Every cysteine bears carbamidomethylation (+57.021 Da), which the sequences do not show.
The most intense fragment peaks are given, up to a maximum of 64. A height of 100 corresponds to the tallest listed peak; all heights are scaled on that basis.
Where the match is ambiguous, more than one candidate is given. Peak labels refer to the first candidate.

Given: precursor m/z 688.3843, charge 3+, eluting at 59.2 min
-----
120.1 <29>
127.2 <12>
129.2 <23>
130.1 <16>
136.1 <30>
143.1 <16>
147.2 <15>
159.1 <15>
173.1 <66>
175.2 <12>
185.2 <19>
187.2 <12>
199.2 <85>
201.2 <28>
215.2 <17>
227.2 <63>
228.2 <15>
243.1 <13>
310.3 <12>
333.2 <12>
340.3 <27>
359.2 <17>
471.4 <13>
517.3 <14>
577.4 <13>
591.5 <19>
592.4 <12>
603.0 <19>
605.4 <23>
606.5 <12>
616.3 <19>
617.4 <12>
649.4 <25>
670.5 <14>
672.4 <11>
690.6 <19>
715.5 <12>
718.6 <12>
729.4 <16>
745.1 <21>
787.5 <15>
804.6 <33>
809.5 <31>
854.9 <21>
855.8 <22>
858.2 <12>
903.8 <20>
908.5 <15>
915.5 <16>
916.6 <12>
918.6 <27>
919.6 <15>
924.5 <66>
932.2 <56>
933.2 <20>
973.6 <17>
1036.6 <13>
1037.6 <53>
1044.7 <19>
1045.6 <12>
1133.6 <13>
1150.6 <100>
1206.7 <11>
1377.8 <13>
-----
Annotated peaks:
- y1 +K, 147.2
- y3 +SV, 333.2
- y7, 787.5
- y9 +SV, 973.6
- y10 +A, 1044.7
- y11^2+ +H, 591.5
- y13 +PV, 1377.8
- y15^2+ +TE, 804.6
- y16^2+ +T, 854.9
- y17^2+ +P, 903.8
- y17^3+, 603.0
- y18^2+ +G, 932.2
- b2 +SL, 201.2
- y1-18, 129.2
- y14-18^2+, 745.1
- a2, 173.1
- y10 13C, 1045.6
Peptide matches:
* SLGPTTEPVHASVLLLDSVK (prob. 0.99)
Monoisotopic mass: 2062.1310 Da
Precursor error: +0.0 ppm
Matched intensity: 28%
Bond coverage: 11 of 19
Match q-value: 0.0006
Taxon: Exaiptasia diaphana

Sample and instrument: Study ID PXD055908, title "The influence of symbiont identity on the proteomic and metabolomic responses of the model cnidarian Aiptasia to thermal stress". Species sampled: Exaiptasia diaphana. Experimental condition: material: host tissue fraction (symbionts removed). Proteolysis was carried out with trypsin. The spectra come from Orbitrap Fusion Lumos, and fragmentation was by HCD. Low-resolution MS/MS; allow 0.5 m/z on fragment masses.